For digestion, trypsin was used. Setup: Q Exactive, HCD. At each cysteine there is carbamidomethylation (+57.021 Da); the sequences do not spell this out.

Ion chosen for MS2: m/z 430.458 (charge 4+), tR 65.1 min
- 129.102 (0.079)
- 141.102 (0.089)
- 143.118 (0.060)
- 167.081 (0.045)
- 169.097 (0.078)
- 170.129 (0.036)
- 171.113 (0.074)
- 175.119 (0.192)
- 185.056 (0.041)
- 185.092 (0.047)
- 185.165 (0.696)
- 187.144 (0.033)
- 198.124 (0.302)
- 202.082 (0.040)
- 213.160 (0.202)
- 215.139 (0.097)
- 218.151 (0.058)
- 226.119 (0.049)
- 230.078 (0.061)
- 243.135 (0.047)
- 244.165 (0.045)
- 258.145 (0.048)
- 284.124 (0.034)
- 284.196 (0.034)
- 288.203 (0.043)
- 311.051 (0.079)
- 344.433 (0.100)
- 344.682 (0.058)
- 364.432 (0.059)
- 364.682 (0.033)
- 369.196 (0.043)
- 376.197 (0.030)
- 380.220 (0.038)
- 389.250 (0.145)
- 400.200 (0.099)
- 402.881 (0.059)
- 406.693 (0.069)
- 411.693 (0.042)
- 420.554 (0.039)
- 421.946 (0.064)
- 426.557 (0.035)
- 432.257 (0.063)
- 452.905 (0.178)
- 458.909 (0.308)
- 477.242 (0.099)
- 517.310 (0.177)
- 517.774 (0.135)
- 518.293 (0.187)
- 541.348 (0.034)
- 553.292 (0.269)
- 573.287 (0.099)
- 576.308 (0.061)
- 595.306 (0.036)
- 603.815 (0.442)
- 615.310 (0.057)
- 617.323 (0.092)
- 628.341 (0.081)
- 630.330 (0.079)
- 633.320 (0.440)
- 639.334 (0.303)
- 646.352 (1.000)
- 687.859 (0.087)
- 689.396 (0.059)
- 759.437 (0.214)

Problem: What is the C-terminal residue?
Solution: R = arginine.

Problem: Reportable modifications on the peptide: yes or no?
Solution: The answer is no.

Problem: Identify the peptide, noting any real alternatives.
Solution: NDDPATASRPFDKER
How sure: 99%
Could also be: none close

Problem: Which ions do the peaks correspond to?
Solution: y10^2 = 603.82; y12^3 = 458.91; y11^2 = 639.33; y9^2 = 553.29; y1 = 175.12; y8^2 = 517.77; y12^4 = 344.43; y12^2 = 687.86; y11-H2O^2 = 630.33; y3 = 432.26; b2 = 230.08; y10^3 = 402.88; y12^4 M+1 = 344.68; y9^3 = 369.20; a2 = 202.08; y10-NH3^2 = 595.31; y11^3 = 426.56; internal-DPA = 284.12